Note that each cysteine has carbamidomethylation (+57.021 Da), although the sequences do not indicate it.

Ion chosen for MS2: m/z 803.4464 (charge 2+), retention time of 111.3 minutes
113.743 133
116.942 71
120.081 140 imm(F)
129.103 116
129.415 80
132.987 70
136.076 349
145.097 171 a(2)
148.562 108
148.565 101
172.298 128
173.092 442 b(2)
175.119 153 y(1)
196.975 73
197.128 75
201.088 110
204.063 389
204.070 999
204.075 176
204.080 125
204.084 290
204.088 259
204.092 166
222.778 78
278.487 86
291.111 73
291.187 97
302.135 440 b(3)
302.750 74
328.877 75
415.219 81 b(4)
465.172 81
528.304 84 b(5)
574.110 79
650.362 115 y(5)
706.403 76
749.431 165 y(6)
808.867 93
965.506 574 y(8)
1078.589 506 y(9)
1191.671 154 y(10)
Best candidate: TAELLLSEVQSFLR [high]
PTMs: none; Formula: C72H120N18O23; Theoretical neutral mass: 1604.8774 Da; Precursor mass error: +0.5 ppm; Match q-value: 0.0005; Order taken from the database: T1-A2, S7-E8, Q10-L13

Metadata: Digestion: trypsin. Spectra from Q Exactive.